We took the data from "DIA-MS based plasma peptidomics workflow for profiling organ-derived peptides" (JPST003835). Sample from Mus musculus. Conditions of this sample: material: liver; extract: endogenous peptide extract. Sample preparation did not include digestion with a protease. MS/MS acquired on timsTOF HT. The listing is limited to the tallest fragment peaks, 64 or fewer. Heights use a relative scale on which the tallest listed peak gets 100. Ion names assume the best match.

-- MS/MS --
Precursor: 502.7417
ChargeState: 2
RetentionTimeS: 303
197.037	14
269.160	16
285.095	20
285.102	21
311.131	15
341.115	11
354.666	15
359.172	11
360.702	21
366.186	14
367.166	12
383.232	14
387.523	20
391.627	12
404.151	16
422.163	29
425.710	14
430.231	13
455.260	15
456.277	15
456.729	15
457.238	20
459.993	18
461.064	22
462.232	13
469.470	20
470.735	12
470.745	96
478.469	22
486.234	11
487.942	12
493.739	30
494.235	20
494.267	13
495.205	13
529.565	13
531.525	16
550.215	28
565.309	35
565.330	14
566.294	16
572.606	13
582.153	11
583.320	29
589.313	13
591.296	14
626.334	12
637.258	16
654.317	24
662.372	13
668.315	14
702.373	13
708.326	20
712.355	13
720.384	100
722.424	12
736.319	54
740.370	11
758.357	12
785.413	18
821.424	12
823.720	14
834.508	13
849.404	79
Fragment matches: 269.16 -> y2, 285.10 -> b2, 404.15 -> b3-H2O, 422.16 -> b3, 455.26 -> y4, 470.75 -> precursor-CH4SO 2+, 493.74 -> precursor-H2O 2+, 494.24 -> precursor-NH3 2+, 550.22 -> b4, 565.31 -> y5-H2O, 566.29 -> y5-NH3, 583.32 -> y5, 637.26 -> b5, 702.37 -> y6-H2O, 708.33 -> a6, 720.38 -> y6, 736.32 -> b6, 849.40 -> b7
Proposed peptides:
1. M[Oxidation]HHQSVLH | confident
Modifications: oxidation on M1; Monoisotopic mass: 1003.4658 Da; Mass error: +3.0 ppm; Species: Mus musculus; Precursor neutral mass: 1003.469 Da; Order taken from the database: M1-H2